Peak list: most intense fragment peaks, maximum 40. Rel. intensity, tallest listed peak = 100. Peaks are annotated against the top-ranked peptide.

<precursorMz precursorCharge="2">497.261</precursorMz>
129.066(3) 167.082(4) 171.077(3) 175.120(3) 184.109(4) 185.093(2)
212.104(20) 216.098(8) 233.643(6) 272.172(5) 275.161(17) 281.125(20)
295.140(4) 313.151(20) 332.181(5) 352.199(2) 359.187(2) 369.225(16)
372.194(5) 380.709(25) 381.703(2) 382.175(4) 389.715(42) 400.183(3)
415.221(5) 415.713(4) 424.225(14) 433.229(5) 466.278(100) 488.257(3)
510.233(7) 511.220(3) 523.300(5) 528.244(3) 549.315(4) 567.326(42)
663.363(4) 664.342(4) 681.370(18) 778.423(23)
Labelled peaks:
129.066: b2
167.082: int(SP-H2O)
175.120: y1
184.109: int(PN-CO)
185.093: int(SP)
212.104: int(PN)
216.098: b3
272.172: y2
275.161: y5-H2O++
295.140: b4-H2O
313.151: b4
332.181: y6-H2O++
352.199: y3-NH3
369.225: y3
380.709: y7-H2O++
389.715: y7++
400.183: int(SPNT)
424.225: y8-H2O++
433.229: y8++
466.278: y4
488.257: p-H2O++
510.233: b6-H2O
511.220: b6-NH3
528.244: b6
549.315: y5-H2O
567.326: y5
663.363: y6-H2O
664.342: y6-NH3
681.370: y6
778.423: y7
Candidate peptides:
1. AGSPNTPPPR	99%
PTMs: none
Molecular formula: C42H68N14O14
Measured neutral mass: 992.507 Da

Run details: Source organism: Homo sapiens. The protein sample was treated with trypsin for digestion. For these spectra the fragmentation method was HCD.